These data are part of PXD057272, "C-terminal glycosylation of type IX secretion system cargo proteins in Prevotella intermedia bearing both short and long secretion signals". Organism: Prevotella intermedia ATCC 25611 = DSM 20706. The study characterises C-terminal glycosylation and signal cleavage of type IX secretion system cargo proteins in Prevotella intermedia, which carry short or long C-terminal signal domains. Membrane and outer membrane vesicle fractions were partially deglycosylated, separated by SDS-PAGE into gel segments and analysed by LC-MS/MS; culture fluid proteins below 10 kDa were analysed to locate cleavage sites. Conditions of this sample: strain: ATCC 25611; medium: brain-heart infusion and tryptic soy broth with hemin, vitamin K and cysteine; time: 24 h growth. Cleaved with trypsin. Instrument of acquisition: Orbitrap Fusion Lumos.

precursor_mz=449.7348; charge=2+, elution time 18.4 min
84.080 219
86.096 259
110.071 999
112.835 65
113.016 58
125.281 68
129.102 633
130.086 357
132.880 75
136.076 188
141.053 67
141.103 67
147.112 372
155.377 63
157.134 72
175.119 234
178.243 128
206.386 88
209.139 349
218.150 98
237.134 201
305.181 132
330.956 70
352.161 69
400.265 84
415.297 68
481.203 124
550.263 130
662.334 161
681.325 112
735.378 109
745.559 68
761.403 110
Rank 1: HVDELSAK (prob. 99%)
Modified residues: none | Theoretical neutral mass: 897.4556 Da | Precursor mass error: -0.6 ppm | Share of listed intensity explained: 71% | Cleavages seen: 7 of 7 | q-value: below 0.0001 | Residues the ladder does not order: none
Matched peaks:
m/z 147.112: y1
m/z 218.150: y2
m/z 305.181: y3
m/z 662.334: y6
m/z 761.403: y7
m/z 237.134: b2
m/z 352.161: b3
m/z 481.203: b4
m/z 681.325: b6
m/z 129.102: y1-H2O
m/z 130.086: y1-NH3
m/z 209.139: a2
m/z 84.080: Imm-K-NH3
m/z 86.096: Imm-L/I
m/z 110.071: Imm-H